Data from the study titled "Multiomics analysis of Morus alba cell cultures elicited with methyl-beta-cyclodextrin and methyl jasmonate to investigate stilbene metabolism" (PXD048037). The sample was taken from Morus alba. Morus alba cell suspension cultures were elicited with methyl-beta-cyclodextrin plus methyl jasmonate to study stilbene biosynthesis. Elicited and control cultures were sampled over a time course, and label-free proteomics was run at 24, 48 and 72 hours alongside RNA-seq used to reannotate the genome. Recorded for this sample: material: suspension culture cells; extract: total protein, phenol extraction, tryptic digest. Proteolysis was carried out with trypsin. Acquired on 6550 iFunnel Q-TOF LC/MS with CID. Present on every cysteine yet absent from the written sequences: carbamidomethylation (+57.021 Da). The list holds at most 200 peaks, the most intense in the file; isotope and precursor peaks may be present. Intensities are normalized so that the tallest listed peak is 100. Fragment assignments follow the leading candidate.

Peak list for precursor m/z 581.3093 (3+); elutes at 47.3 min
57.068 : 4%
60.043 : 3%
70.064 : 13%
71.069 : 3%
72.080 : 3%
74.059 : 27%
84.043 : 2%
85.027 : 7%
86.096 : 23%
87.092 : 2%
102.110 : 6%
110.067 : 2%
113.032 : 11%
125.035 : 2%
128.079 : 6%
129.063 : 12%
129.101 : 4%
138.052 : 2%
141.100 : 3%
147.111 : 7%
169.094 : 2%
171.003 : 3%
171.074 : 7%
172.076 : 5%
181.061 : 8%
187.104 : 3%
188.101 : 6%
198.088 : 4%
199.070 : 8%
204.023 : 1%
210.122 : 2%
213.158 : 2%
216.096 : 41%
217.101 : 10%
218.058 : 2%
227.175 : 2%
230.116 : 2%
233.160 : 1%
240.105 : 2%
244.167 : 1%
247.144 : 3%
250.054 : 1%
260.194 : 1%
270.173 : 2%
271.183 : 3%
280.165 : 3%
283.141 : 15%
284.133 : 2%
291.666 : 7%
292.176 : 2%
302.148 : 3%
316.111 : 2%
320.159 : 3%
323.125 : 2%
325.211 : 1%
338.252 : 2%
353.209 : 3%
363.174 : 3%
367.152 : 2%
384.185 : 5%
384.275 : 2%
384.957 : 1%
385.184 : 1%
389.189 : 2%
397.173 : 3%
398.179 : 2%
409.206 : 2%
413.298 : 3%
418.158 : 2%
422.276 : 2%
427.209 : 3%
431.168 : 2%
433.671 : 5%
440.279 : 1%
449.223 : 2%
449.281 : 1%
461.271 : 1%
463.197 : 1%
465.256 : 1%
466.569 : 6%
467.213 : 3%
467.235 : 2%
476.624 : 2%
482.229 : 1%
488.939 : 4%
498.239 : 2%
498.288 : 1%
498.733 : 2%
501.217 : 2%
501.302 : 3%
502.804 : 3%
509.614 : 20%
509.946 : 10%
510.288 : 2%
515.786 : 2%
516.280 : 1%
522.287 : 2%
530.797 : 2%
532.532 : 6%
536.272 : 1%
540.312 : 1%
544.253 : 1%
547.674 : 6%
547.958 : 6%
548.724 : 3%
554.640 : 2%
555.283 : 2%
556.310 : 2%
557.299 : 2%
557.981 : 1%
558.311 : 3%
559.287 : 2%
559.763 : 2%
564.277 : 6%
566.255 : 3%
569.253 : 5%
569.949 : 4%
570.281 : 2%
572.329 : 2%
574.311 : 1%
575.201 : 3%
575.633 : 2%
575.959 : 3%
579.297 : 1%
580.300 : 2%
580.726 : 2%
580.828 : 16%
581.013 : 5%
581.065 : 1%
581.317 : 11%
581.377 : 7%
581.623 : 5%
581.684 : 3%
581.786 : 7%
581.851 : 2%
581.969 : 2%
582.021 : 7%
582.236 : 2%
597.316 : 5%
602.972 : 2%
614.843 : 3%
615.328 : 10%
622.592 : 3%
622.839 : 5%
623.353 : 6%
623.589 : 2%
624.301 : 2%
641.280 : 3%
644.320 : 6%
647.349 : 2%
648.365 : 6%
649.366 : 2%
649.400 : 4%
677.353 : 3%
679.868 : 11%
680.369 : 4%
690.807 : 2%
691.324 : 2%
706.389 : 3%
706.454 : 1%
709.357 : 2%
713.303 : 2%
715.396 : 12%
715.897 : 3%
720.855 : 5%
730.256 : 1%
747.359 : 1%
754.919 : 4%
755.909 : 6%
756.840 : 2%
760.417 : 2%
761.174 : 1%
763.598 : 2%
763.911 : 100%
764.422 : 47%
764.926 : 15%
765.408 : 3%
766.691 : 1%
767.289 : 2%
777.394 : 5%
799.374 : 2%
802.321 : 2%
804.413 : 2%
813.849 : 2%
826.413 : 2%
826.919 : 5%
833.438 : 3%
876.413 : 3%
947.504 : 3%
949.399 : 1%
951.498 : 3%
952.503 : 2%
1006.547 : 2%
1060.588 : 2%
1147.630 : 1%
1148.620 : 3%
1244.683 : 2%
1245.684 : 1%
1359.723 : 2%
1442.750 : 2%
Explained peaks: y1 (147.111), y1 2+ (74.059), y3 (422.276), y5 (648.365), y8 (947.504), y9 (1060.588), y9 2+ (530.797), y10 (1147.630), y10 2+ (574.311), y11 (1244.683), y11 2+ (622.839), y12 2+ (679.868), y13 2+ (715.396), y14 2+ (763.911), b2 (216.096), b4 (384.185), y1-H2O (129.101), y8-H2O 2+ (465.256), y9-NH3 2+ (522.287), y13-H2O 2+ (706.389), y14-H2O 2+ (754.919), b2-H2O (198.088), b2-NH3 (199.070), b4-NH3 (367.152), b8-H2O (777.394), a2 (188.101), precursor-NH3 3+ (575.633), int PA-CO (141.100), int PA (169.094), int PANPSI (580.300), int PSIELG (597.316), S immonium (60.043), P immonium (70.064), E-H2O immonium (84.043), L/I immonium (86.096), b2 iso1 (217.101), y5 iso1 (649.366), y12 2+ iso1 (680.369), y13 2+ iso1 (715.897), y11 iso1 (1245.684)
Ranked matches:
- TNPANPSIELGPEFKK - 99%
Chemical formula: C78H124N20O25
Bond coverage: 10 of 15
From protein: UTP--glucose-1-phosphate uridylyltransferase (L484_007784, W9S3E1)
Residues: 395-410
Order taken from the database: T1-N2, E9-G11, P12-E13, F14-K15